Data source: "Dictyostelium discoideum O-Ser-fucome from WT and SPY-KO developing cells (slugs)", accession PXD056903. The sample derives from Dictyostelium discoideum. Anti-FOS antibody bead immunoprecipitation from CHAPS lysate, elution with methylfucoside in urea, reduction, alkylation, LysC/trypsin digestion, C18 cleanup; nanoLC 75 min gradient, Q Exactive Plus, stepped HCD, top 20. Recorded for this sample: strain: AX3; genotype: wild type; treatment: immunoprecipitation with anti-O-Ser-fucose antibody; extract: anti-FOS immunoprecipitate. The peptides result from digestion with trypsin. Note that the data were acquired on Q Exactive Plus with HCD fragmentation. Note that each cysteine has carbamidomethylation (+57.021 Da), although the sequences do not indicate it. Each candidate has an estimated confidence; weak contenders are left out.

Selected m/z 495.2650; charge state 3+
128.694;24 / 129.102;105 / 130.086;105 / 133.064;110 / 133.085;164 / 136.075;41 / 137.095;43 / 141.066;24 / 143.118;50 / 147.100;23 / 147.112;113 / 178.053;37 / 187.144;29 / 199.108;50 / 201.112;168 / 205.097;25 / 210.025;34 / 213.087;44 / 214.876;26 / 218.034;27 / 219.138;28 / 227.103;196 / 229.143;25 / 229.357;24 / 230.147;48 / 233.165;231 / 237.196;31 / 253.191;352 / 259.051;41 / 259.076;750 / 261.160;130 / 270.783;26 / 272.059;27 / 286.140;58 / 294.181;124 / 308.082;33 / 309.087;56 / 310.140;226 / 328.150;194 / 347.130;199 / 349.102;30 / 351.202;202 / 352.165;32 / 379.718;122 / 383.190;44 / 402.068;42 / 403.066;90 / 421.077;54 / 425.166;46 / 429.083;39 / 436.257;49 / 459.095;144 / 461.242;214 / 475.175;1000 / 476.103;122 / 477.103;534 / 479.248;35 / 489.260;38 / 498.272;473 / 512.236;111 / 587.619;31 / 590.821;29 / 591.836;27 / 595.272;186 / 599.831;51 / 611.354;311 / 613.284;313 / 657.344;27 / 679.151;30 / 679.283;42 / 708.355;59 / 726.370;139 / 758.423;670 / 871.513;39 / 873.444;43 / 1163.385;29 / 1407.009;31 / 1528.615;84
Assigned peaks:
ion	m/z
y6	758.423
y4	498.272
b6	613.284
y5	611.354
int. PET-H2O	310.140
y3	351.202
int. PET	328.150
b6-H2O	595.272
b7	726.370
y2	294.181
y6²⁺	379.718
y1	147.112
b5	512.236
y1-H2O	129.102
y1-NH3	130.086
b7-H2O	708.355
b3	286.140
y10²⁺	599.831
a2	143.118
y7²⁺	436.257
b4	383.190
b8	873.444
y7	871.513
precursor-H2O³⁺	489.260
int. FGF	352.165
y10-H2O²⁺	590.821
y11²⁺	657.344
Proposed sequence: VADPETIFLFGFK, probability 0.99
Formula: C73H106N14O19; Monoisotopic mass: 1482.7759 Da; From protein: Small ribosomal subunit protein eS24 (rps24, Q75K27); Position in protein: 51-63; Organism: Dictyostelium discoideum; Precursor neutral mass: 1482.773 Da